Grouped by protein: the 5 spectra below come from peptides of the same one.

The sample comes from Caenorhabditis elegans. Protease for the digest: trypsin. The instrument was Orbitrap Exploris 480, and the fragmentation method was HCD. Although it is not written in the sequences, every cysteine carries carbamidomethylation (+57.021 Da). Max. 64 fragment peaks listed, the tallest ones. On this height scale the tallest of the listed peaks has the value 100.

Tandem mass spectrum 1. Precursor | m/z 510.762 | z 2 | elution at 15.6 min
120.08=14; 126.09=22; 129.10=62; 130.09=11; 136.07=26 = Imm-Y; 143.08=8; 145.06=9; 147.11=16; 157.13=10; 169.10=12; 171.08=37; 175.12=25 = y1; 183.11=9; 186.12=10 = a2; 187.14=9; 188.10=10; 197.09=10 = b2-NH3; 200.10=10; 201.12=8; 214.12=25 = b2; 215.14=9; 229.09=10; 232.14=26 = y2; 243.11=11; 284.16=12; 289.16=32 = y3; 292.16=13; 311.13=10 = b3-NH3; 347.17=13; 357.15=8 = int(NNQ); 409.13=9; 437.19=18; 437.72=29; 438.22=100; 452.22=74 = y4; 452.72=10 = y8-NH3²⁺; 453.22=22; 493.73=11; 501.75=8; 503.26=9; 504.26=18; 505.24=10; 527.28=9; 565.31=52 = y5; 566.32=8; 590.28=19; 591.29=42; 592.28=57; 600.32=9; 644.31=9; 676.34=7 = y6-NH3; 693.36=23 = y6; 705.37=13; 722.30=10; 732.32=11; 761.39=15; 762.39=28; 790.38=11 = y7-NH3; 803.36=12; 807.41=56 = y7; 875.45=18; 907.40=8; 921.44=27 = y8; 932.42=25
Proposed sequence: VNNQLYGGR
ID confidence: 99%

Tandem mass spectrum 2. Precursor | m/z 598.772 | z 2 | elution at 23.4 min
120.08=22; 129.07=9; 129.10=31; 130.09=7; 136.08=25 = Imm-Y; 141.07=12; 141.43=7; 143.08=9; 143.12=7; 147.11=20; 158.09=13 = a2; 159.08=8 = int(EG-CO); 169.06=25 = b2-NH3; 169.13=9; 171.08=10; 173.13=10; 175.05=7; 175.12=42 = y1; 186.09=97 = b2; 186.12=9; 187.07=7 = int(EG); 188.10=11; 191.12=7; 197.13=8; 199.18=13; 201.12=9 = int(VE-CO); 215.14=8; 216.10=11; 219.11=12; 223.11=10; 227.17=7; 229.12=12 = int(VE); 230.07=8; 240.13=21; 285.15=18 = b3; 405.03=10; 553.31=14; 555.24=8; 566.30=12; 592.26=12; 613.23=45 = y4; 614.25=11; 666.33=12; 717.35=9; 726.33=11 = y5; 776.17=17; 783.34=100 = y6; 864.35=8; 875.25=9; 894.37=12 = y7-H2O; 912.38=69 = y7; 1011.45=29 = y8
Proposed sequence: ANVEGIYCDR
ID confidence: 99%

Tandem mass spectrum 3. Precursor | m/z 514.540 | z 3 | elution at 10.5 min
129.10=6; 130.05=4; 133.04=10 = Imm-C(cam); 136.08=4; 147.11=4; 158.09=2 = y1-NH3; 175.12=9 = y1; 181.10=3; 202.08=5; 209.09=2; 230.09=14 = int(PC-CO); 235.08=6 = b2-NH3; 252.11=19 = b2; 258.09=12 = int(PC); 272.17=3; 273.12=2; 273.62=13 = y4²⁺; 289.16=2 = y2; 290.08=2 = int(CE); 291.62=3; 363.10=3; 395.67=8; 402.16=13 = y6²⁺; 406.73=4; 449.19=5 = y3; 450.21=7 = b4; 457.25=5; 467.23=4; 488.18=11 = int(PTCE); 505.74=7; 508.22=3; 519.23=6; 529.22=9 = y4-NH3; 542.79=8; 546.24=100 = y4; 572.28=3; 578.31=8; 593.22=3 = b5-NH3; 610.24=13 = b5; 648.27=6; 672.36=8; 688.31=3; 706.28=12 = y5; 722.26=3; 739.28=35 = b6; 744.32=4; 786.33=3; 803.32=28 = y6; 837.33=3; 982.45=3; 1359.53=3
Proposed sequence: NHPTCEPCPCNR
ID confidence: 99%

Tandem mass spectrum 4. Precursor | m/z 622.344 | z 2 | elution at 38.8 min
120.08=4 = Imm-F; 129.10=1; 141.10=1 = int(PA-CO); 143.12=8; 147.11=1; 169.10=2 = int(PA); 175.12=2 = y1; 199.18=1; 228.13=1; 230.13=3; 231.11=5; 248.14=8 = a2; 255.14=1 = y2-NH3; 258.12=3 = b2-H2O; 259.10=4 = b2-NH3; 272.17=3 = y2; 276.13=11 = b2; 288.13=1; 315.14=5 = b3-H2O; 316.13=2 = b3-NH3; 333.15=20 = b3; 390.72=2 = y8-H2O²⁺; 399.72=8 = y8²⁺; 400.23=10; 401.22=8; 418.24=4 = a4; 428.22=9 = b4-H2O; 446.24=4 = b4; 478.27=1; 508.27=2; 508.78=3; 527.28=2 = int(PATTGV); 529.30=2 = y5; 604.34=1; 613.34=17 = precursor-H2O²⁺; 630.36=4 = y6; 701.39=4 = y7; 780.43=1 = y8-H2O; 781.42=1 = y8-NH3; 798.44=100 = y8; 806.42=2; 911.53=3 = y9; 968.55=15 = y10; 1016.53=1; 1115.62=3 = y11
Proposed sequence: QFGIPATTGVPR
ID confidence: 99%

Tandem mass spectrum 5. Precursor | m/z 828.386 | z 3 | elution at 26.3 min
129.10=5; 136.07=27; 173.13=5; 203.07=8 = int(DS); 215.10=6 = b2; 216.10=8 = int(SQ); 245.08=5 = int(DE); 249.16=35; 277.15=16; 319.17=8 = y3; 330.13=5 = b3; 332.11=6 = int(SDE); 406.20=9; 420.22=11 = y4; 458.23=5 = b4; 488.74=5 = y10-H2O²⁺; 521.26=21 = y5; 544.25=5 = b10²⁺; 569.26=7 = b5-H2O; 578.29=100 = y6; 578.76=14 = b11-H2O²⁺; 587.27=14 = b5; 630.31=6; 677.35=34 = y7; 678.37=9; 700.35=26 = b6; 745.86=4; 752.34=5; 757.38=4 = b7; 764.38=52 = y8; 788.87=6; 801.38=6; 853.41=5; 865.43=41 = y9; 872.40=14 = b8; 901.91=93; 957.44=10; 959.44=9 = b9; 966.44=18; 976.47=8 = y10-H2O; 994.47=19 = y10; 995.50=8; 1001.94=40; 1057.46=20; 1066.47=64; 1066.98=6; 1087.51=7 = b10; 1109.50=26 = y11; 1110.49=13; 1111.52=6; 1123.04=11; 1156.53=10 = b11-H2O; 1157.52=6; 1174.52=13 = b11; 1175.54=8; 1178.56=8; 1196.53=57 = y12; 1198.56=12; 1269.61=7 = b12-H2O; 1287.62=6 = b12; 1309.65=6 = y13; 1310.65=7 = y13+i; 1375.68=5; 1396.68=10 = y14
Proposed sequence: VDDKEIGDSQSLSDETSVGTTSGR
ID confidence: 99%

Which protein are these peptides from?
Laminin subunit alpha lam-3 (lam-3, G5ECE3).